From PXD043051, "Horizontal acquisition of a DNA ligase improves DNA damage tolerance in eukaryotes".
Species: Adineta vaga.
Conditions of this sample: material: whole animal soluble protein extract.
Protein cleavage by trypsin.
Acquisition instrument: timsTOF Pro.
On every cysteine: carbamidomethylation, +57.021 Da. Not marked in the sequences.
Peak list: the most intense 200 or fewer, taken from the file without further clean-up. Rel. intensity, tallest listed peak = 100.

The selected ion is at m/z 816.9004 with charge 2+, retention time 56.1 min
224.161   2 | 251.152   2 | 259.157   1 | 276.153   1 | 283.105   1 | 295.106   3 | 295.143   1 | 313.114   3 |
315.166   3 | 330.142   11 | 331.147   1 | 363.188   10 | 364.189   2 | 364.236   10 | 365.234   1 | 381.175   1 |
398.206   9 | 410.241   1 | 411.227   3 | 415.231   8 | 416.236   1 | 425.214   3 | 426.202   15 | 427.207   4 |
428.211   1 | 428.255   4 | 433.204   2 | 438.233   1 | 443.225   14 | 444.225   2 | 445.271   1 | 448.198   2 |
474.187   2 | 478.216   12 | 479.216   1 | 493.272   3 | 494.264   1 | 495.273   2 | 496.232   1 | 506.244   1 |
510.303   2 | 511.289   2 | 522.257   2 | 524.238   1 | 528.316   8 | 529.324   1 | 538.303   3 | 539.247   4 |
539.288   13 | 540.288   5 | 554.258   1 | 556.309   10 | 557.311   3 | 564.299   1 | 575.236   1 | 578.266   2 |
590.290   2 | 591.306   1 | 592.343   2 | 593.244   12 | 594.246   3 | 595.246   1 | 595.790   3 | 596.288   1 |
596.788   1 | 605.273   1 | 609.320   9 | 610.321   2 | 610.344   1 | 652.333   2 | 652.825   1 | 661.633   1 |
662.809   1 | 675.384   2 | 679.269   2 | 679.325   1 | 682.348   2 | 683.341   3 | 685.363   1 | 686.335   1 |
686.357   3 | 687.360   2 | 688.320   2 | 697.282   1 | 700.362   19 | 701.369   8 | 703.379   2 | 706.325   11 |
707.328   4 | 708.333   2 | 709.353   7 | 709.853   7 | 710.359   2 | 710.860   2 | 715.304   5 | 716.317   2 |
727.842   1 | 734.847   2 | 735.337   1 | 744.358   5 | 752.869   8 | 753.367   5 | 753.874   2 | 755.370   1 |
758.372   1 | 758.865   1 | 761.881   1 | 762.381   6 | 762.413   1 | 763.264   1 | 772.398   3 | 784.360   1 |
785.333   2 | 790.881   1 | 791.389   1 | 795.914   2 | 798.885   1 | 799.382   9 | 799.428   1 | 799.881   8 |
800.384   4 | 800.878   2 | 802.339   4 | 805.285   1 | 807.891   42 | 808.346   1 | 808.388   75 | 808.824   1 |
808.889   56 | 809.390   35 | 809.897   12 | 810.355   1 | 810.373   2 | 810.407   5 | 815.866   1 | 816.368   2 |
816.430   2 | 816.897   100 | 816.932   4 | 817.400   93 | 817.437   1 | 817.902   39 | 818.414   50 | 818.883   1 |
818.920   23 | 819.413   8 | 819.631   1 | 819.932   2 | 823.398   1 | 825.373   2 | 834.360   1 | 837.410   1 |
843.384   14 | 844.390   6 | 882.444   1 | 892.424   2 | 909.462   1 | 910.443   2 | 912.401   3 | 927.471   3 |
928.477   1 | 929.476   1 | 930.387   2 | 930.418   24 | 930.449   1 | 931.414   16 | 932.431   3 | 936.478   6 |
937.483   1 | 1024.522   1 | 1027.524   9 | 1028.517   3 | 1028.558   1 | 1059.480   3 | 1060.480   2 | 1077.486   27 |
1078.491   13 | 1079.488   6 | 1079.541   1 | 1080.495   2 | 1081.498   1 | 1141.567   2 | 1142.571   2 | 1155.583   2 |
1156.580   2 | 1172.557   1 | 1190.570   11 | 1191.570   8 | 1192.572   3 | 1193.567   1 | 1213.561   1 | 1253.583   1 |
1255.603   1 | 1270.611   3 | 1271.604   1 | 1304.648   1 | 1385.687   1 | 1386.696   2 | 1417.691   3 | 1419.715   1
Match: QSNLLFSHLDDSEK
How sure: very strong
Modifications: none
Theoretical neutral mass: 1631.7791 Da
Observed mass: 1631.786 Da
Peak assignments: int. HL = 251.152, y2+ = 276.153, b3-NH3+ = 313.114, int. SNL = 315.166, b3+ = 330.142, b3+ iso1 = 331.147, y3+ = 363.188, y3+ iso1 = 364.189, a4+ = 415.231, a4+ iso1 = 416.236, b4-H2O+ = 425.214, b4-NH3+ = 426.202, b4-NH3+ iso1 = 427.207, b4-NH3+ iso2 = 428.211, b4+ = 443.225, b4+ iso1 = 444.225, y4+ = 478.216, y4+ iso1 = 479.216, a5+ = 528.316, a5+ iso1 = 529.324, b5-H2O+ = 538.303, y9++ = 539.247, b5-NH3+ = 539.288, b5-NH3+ iso1 = 540.288, b5+ = 556.309, b5+ iso1 = 557.311, y5-H2O+ = 575.236, y5+ = 593.244, y5+ iso1 = 594.246, y5+ iso2 = 595.246, y10++ = 595.790, y10++ iso1 = 596.288, y10++ iso2 = 596.788, y11++ = 652.333, a6+ = 675.384, b12++ = 679.325, b6-H2O+ = 685.363, b6-NH3+ = 686.357, b6-NH3+ iso1 = 687.360, y6-H2O+ = 688.320, b6+ = 703.379, y6+ = 706.325, y6+ iso1 = 707.328, y6+ iso2 = 708.333, y12++ = 709.353, y12++ iso1 = 709.853, y12++ iso2 = 710.359, y12++ iso3 = 710.860, b13-H2O++ = 734.847, b13-NH3++ = 735.337, y13-NH3++ = 744.358, y13++ = 752.869, y13++ iso1 = 753.367, y13++ iso2 = 753.874, b7-H2O+ = 772.398, precursor-H2O++ = 807.891, precursor-NH3++ = 808.388, precursor-NH3++ iso1 = 808.889, precursor-NH3++ iso2 = 809.390, precursor-NH3++ iso3 = 809.897, precursor++ = 816.897, precursor++ iso1 = 817.400, precursor++ iso2 = 817.902, y7-H2O+ = 825.373, y7+ = 843.384, y7+ iso1 = 844.390, b8-H2O+ = 909.462, b8-NH3+ = 910.443, y8-H2O+ = 912.401, b8+ = 927.471, b8+ iso1 = 928.477, y8+ = 930.418, y8+ iso1 = 931.414, y9-H2O+ = 1059.480, y9-H2O+ iso1 = 1060.480, y9+ = 1077.486, y9+ iso1 = 1078.491, y9+ iso2 = 1079.488, y9+ iso3 = 1080.495, b10+ = 1155.583, b10+ iso1 = 1156.580, y10-H2O+ = 1172.557, y10+ = 1190.570, y10+ iso1 = 1191.570, y10+ iso2 = 1192.572, y10+ iso3 = 1193.567, b11-NH3+ = 1253.583, b11+ = 1270.611, b11+ iso1 = 1271.604, y12+ = 1417.691